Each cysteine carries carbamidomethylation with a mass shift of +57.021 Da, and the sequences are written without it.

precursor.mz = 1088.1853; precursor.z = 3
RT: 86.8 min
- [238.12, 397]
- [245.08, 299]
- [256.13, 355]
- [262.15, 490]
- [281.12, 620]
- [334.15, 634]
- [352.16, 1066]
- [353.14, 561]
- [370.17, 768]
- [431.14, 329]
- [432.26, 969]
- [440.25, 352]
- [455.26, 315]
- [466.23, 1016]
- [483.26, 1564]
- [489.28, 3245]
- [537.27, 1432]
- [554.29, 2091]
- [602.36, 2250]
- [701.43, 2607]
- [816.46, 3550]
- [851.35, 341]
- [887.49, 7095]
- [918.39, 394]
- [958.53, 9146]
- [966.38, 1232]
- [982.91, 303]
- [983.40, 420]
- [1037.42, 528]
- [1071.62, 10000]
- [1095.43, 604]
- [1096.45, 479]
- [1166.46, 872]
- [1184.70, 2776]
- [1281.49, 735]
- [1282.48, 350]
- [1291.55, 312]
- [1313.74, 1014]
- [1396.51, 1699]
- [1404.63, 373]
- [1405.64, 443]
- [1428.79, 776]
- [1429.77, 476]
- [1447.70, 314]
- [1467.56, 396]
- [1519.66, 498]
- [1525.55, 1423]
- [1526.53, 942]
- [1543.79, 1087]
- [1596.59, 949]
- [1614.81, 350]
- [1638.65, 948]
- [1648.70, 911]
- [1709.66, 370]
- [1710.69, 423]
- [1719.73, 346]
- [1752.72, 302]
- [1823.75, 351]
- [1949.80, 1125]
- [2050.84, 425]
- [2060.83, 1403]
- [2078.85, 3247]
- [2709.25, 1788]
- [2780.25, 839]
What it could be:
- NPSALAPSAHDDDLDEADDEILAADVIGGLSR, probability 0.99
Formula: C136H216N38O55
Calculated monoisotopic mass: 3261.5273 Da
Mass error: +2.1 ppm
Explained intensity: 79%
Backbone bonds with an ion: 19 of 31
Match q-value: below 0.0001
Organism: Sordaria macrospora
Precursor neutral mass: 3261.534 Da
Annotation:
- [238.12, 397] <internal-PSA-H2O>
- [245.08, 299] <internal-DE>
- [256.13, 355] <internal-PSA>
- [262.15, 490] <y2>
- [281.12, 620] <b3-H2O>
- [334.15, 634] <?>
- [352.16, 1066] <b4-H2O>
- [353.14, 561] <b4-NH3>
- [370.17, 768] <b4>
- [431.14, 329] <internal-DEAD>
- [432.26, 969] <y4>
- [440.25, 352] <internal-PSALA>
- [455.26, 315] <a5>
- [466.23, 1016] <b5-NH3>
- [483.26, 1564] <b5>
- [489.28, 3245] <y5>
- [537.27, 1432] <b6-NH3>
- [554.29, 2091] <b6>
- [602.36, 2250] <y6>
- [701.43, 2607] <y7>
- [816.46, 3550] <y8>
- [851.35, 341] <?>
- [887.49, 7095] <y9>
- [918.39, 394] <?>
- [958.53, 9146] <y10>
- [966.38, 1232] <?>
- [982.91, 303] <?>
- [983.40, 420] <?>
- [1037.42, 528] <?>
- [1071.62, 10000] <y11>
- [1095.43, 604] <?>
- [1096.45, 479] <?>
- [1166.46, 872] <?>
- [1184.70, 2776] <y12>
- [1281.49, 735] <?>
- [1282.48, 350] <?>
- [1291.55, 312] <b13>
- [1313.74, 1014] <y13>
- [1396.51, 1699] <?>
- [1404.63, 373] <b14>
- [1405.64, 443] <b14 isotope>
- [1428.79, 776] <?>
- [1429.77, 476] <?>
- [1447.70, 314] <?>
- [1467.56, 396] <?>
- [1519.66, 498] <b15>
- [1525.55, 1423] <?>
- [1526.53, 942] <?>
- [1543.79, 1087] <y15>
- [1596.59, 949] <?>
- [1614.81, 350] <?>
- [1638.65, 948] <?>
- [1648.70, 911] <b16>
- [1709.66, 370] <?>
- [1710.69, 423] <?>
- [1719.73, 346] <?>
- [1752.72, 302] <?>
- [1823.75, 351] <?>
- [1949.80, 1125] <b19>
- [2050.84, 425] <a20>
- [2060.83, 1403] <b20-H2O>
- [2078.85, 3247] <b20>
- [2709.25, 1788] <y26>
- [2780.25, 839] <?>

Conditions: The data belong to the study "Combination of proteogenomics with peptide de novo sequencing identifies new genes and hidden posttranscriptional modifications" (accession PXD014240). In terms of species, the sample is from Sordaria macrospora. Sample details: strain: R19027 (wild type); genotype: wild type; genome: PRJNA391581; material: mycelium; time: 7 days; medium: BMM liquid medium; method: trypsin digestion, pH 8. Proteolysis: trypsin.